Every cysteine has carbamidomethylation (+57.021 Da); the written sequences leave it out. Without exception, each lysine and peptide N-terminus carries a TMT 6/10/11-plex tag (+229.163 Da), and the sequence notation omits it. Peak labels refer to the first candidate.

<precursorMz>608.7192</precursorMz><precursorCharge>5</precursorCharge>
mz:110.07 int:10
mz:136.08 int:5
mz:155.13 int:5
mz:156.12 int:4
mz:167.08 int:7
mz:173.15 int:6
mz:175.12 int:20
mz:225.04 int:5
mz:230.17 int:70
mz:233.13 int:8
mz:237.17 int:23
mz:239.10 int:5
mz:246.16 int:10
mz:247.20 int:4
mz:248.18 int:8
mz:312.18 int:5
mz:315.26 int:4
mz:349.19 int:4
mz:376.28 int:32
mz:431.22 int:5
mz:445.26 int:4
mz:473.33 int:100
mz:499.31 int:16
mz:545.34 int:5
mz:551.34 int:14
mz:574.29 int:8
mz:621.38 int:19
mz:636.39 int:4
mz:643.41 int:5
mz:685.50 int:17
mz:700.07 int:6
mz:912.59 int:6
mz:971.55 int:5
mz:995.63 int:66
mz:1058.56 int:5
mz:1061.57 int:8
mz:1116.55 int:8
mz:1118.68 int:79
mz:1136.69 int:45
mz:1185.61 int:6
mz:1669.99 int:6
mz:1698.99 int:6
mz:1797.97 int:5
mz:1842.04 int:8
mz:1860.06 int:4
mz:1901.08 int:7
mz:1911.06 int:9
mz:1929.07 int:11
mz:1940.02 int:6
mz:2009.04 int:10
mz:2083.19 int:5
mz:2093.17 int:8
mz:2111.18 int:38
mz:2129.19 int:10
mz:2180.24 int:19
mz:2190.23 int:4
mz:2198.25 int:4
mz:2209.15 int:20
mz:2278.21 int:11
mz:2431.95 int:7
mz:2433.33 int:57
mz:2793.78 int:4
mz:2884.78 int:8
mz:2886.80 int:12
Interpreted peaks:
m/z 376.28: y1 +K
m/z 473.33: y2 +P
m/z 237.17: y2^2
m/z 636.39: y3 +Y
m/z 912.59: b4
m/z 1940.02: b13
m/z 995.63: b5-H3PO4
m/z 1842.04: b13-H3PO4
m/z 1929.07: b14-H3PO4
m/z 2009.04: b14-H2O
m/z 1061.57: b15-H2O^2
m/z 2209.15: b16-H3PO4
m/z 110.07: H immonium
m/z 136.08: Y immonium
m/z 230.17: intact tag
Putative peptide: VKPET(ph)PPRQSHSGSIS(ph)PYPK (confidence 0.25); VKPET(ph)PPRQS(ph)HSGSISPYPK (confidence 0.10); VKPETPPRQSHS(ph)GSIS(ph)PYPK (confidence 0.10); VKPETPPRQSHSGS(ph)IS(ph)PYPK (confidence 0.10)
Precursor neutral mass: 3038.560 Da

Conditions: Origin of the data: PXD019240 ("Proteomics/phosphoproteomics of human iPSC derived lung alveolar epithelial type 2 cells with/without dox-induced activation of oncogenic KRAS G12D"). The biological material was derived from Homo sapiens. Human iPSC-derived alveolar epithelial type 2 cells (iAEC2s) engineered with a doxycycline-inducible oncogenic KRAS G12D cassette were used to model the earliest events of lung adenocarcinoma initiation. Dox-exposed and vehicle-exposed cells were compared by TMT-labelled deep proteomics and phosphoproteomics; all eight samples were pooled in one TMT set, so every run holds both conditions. The sample: strain: iPSC line with NKX2-1 GFP and SFTPC tdTomato reporters; material: iPSC-derived alveolar epithelial type 2 cells; genotype: doxycycline-inducible KRAS G12D in AAVS1; extract: phosphopeptide enrichment; tmt mix: doxycycline vs vehicle. Digested with trypsin. The instrument was Q Exactive HF-X. The software merged each recognised isotope cluster into one peak at charge 1.